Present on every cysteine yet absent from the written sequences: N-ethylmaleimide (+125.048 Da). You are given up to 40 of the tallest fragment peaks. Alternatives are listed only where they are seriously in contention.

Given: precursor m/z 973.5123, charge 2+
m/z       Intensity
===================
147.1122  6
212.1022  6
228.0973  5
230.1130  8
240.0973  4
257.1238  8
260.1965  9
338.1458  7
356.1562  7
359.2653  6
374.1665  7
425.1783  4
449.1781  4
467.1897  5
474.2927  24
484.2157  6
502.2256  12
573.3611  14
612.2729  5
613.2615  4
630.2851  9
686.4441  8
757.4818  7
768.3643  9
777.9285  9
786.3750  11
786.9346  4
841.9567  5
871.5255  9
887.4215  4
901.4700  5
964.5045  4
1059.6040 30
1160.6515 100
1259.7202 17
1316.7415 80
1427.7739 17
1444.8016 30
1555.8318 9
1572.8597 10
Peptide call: GSTQQQGVTSTNALVDVIK (almost certain)
Modifications: none | Molecular formula: C81H140N24O31 | Monoisotopic mass: 1945.0116 Da | Observed mass: 1945.010 Da | Order taken from the database: G1-Q4, S10-T11
Ion assignments:
y1	147.1122
y2	260.1965
y3	359.2653
y4	474.2927
y5	573.3611
y6	686.4441
y7	757.4818
y8	871.5255
y10	1059.6040
y11	1160.6515
y12	1259.7202
y13	1316.7415
y14	1444.8016
y15	1572.8597
y15 2+	786.9346
b4	374.1665
b5	502.2256
b6	630.2851
b8	786.3750
b9	887.4215
y14-NH3	1427.7739
y15-NH3	1555.8318
y15-H2O 2+	777.9285
y16-H2O 2+	841.9567
b3-H2O	228.0973
b4-H2O	356.1562
b5-H2O	484.2157
b6-H2O	612.2729
b6-NH3	613.2615
b8-H2O	768.3643
p-H2O 2+	964.5045
int. TQ-H2O	212.1022
int. TQ	230.1130
int. QQ	257.1238

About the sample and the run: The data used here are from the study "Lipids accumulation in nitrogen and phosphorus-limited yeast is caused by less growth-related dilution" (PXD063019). The study covers Yarrowia lipolytica and Rhodotorula toruloides. The sample: strain: IFO0880; material: cells; method: label-free data-dependent acquisition, Orbitrap Fusion Lumos. The peptides result from digestion with trypsin. Peptide fragmentation: HCD.